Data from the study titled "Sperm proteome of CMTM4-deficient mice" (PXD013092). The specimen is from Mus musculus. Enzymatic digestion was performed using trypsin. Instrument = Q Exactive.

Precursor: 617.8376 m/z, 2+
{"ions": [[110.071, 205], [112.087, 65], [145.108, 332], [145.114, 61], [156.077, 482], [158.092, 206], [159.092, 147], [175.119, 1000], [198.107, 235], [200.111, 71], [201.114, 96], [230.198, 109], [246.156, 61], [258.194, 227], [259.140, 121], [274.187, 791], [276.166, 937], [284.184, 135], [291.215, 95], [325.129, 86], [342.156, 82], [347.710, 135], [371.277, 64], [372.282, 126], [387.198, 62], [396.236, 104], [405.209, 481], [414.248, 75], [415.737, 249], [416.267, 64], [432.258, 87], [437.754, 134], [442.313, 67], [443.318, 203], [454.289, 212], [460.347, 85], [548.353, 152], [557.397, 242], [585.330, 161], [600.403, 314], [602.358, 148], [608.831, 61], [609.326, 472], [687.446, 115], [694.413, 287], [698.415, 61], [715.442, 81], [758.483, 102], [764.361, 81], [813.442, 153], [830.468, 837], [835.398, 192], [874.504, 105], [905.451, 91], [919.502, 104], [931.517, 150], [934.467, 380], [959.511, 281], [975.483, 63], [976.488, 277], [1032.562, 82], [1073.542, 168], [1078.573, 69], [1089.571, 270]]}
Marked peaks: 175.119 y1; 276.166 y2; 405.209 y3; 764.361 y6; 835.398 y7; 934.467 y8; 602.358 b4; 715.442 b5; 830.468 b6; 415.737 b6^2; 959.511 b7; 158.092 y1-17; 259.140 y2-17; 387.198 y3-18; 454.289 b3-17; 585.330 b4-17; 698.415 b5-17; 813.442 b6-17; 372.282 a2; 443.318 a3; 687.446 a5; 931.517 a7; 608.831 prec-18^2; 609.326 prec-17^2; 112.087 imm. R-17; 145.108 tag ion
Proposed peptide: (itraq4)-RVAMIDETR
Estimated probability: 99%
Modified residues: an iTRAQ 4-plex tag on the N-terminus | Formula: C48[13C]3H91N16[15N]O16S | Calculated mass: 1233.6621 Da | Mass error: -1.2 ppm | Backbone bonds with an ion: 8 of 8 | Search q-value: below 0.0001 | From protein: MICOS complex subunit Mic60 (Immt, Q8CAQ8) | Residues: 643-651 | Taxon: Mus musculus | Precursor neutral mass: 1233.661 Da | Residues the ladder does not order: none